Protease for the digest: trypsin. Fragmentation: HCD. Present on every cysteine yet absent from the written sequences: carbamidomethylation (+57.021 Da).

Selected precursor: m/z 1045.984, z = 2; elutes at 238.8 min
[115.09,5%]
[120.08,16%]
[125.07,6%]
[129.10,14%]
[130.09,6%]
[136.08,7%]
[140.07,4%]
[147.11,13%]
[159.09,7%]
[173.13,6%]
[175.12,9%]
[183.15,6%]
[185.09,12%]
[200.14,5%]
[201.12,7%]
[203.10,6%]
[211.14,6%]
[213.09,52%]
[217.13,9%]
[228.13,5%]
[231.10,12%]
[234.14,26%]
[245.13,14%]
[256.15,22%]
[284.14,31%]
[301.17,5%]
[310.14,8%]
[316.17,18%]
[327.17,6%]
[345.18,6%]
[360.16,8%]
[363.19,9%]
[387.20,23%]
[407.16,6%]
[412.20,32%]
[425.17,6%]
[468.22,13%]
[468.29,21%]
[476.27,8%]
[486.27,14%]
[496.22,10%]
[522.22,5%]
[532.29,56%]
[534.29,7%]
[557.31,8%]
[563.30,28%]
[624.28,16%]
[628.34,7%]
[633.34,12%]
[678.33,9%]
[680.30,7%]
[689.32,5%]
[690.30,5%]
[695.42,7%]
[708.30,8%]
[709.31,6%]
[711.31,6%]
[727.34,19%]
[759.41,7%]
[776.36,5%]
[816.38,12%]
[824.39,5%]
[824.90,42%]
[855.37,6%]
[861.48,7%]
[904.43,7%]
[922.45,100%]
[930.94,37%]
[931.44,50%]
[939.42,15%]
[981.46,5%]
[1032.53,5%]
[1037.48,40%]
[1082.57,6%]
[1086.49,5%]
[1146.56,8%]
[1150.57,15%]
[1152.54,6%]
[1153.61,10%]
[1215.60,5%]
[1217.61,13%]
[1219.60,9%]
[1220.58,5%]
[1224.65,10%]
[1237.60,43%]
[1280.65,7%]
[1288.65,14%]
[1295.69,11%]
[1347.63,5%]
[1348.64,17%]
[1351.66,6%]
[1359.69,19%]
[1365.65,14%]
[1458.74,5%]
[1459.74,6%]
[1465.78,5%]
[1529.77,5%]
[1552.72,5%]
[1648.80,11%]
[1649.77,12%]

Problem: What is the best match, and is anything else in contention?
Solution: ETPDPWQSLDPFDSLESK, probability 0.99

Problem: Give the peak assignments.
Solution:
- F immonium, 120.08
- y1-H2O+, 129.10
- y1-NH3+, 130.09
- y1+, 147.11
- W immonium, 159.09
- int SL-CO, 173.13
- int SL, 201.12
- a2+, 203.10
- b2-H2O+, 213.09
- int PF-CO, 217.13
- b2+, 231.10
- y2+, 234.14
- int PF, 245.13
- int PW-CO, 256.15
- int PW, 284.14
- b3-H2O+, 310.14
- y3-H2O+, 345.18
- int DPF, 360.16
- y3+, 363.19
- int PWQ, 412.20
- b4-H2O+, 425.17
- y4+, 476.27
- int PDPW, 496.22
- b5-H2O+, 522.22
- y5+, 563.30
- int PDPWQ, 624.28
- y6+, 678.33
- int PFDSLE, 689.32
- b6-H2O+, 708.30
- int PDPWQS, 711.31
- int PWQSLD, 727.34
- y14-NH3++, 816.38
- y14++, 824.90
- y8-H2O+, 904.43
- y8+, 922.45
- y16++, 930.94
- y16++ isotope, 931.44
- y17++, 981.46
- y9+, 1037.48
- y10+, 1150.57
- y11+, 1237.60
- y12-NH3+, 1348.64
- y12+, 1365.65
- y14+, 1648.80

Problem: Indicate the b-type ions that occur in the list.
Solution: b2.

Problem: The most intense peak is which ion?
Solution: That's y8+ at m/z 922.45, in other words the last 8 residues (PFDSLESK), charge 1+.